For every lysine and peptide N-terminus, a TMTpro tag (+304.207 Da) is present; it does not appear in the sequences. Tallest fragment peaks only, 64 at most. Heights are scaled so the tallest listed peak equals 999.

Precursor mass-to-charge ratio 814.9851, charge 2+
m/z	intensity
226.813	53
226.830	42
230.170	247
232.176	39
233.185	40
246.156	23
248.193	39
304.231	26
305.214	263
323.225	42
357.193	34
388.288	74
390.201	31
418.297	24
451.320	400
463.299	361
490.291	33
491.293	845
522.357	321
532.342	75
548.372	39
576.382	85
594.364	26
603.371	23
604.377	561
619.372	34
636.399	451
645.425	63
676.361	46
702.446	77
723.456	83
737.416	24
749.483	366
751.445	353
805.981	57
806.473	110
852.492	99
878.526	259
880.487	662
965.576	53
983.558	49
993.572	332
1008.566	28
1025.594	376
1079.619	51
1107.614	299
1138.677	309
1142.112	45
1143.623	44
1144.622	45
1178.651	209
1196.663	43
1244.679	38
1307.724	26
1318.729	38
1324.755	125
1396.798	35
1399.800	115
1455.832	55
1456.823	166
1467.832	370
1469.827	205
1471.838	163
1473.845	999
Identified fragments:
- tag ion, 305.214
- int LFE, 390.201
- y1, 451.320
- a1, 463.299
- b1, 491.293
- y2, 522.357
- a2, 576.382
- b2, 604.377
- y3-NH3, 619.372
- y3, 636.399
- a3, 723.456
- y4, 749.483
- b3, 751.445
- prec-H2O^2, 805.981
- prec-NH3^2, 806.473
- a4, 852.492
- y5, 878.526
- b4, 880.487
- a5, 965.576
- b5, 993.572
- y6-NH3, 1008.566
- y6, 1025.594
- a6, 1079.619
- b6, 1107.614
- y7, 1138.677
- b7, 1178.651
Likeliest peptide: WLFELNAK 99%
Modified residues: only the fixed ones
Chemical formula: C66[13C]14H123N13[15N]4O18
Calculated monoisotopic mass: 1627.9583 Da
Precursor error: -1.6 ppm
Measured neutral mass: 1627.956 Da
Stretches of unproven order: none

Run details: The proteins were cleaved with trypsin. Recorded on Orbitrap Fusion Lumos.